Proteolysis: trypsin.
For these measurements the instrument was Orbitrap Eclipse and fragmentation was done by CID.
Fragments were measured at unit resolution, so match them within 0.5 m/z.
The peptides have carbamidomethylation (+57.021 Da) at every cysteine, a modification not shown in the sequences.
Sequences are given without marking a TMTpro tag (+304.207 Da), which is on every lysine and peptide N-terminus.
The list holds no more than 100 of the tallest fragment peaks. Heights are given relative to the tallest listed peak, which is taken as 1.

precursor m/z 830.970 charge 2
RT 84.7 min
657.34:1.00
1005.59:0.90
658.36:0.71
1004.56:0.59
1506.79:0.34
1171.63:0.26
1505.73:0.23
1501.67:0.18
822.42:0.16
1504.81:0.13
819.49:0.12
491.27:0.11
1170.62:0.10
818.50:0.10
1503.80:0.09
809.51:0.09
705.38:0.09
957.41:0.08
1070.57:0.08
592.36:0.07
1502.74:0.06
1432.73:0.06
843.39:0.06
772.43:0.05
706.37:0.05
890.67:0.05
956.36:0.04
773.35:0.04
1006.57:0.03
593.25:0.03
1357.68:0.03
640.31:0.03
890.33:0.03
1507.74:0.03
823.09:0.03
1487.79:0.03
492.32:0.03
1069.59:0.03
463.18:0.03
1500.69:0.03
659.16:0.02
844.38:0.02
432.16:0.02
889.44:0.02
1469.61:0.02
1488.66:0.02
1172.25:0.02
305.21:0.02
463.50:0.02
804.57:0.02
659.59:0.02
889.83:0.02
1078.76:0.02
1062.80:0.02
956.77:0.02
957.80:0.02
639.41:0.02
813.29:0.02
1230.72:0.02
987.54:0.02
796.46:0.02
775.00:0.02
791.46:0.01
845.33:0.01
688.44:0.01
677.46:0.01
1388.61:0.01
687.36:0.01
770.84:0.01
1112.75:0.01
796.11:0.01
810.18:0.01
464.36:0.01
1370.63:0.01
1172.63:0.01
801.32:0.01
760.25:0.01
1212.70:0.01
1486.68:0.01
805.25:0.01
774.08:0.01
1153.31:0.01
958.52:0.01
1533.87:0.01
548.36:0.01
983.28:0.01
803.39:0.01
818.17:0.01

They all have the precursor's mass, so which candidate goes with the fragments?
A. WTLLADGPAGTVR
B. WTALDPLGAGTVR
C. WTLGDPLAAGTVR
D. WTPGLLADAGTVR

(A)

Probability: 99%
Annotation:
| m/z | ion |
|---|---|
| 432.16 | y4 |
| 463.18 | a1 |
| 491.27 | b1 |
| 492.32 | b1 13C |
| 592.36 | b2 |
| 593.25 | b2 13C |
| 640.31 | y7-17 |
| 657.34 | y7 |
| 705.38 | b3 |
| 706.37 | b3 13C |
| 772.43 | y8 |
| 818.50 | b4 |
| 843.39 | y9 |
| 844.38 | y9 13C |
| 889.44 | b5 |
| 956.36 | y10 |
| 1004.56 | b6 |
| 1069.59 | y11 |
| 1170.62 | y12 |